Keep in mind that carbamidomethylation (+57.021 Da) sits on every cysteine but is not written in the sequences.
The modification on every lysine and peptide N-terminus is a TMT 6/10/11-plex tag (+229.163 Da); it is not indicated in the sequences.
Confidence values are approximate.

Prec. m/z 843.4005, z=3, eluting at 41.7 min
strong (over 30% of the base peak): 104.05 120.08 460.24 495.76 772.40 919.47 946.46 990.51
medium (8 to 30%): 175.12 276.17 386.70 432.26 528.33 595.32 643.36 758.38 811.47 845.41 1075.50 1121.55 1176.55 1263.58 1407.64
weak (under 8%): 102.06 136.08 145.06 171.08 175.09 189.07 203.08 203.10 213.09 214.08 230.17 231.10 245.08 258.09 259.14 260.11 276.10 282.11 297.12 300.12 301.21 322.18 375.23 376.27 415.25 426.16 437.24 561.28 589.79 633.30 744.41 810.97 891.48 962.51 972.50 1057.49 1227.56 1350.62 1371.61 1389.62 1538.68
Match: ANLDEFAMGSSTETSYYGVTR [secure]
Chemical formula: C106[13C]4H167N26[15N]O39S
Theoretical neutral mass: 2527.1740 Da
Precursor mass error: +2.3 ppm
Share of listed intensity explained: 82%
Bonds covered: 20 of 20
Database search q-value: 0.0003
From protein: Glutamyl-tRNA(Gln) amidotransferase subunit A (gatA, A0ABX6NMF5)
Location: 121-141
Organism: Oceanidesulfovibrio marinus
Order not fixed by the main ion series: none
Peak assignments:
immonium F: 120.08
b5: 772.40
b7: 990.51
immonium M: 104.05
b6: 919.47
y8: 946.46
y4: 432.26
y7: 845.41
y2: 276.17
y5: 595.32
b4: 643.36
y9: 1075.50
y6: 758.38
y10: 1176.55
y1: 175.12
b8: 1121.55
y13: 1407.64
y11: 1263.58
b3: 528.33
immonium Y: 136.08
internal MG: 189.07
internal TE: 231.10
immonium E: 102.06
intact tag: 230.17
internal MGS: 276.10
y12: 1350.62
internal AM: 203.08
internal MGS-H2O: 258.09
y3: 375.23
a6: 891.48
b2: 415.25
internal TE-H2O: 213.09
y13-H2O: 1389.62
internal GS: 145.06
internal AMG: 260.11
b7-H2O: 972.50
a7: 962.51
y2-NH3: 259.14
b1: 301.21
y14: 1538.68
internal AM-CO: 175.09
internal DE: 245.08
y9-H2O: 1057.49
a5: 744.41
internal TE-CO: 203.10

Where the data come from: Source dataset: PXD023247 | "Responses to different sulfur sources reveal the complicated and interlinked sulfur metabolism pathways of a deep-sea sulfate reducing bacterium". Source organism: Oceanidesulfovibrio marinus. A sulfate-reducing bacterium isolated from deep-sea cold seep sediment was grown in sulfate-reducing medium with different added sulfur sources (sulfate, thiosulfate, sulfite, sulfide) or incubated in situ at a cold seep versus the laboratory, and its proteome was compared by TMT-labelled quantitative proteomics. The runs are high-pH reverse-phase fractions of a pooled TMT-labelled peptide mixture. Experimental condition: run type: fraction series; strain: CS1; material: cells. Cleaved with trypsin. Tandem mass spectra were obtained on Q Exactive Plus by means of HCD fragmentation.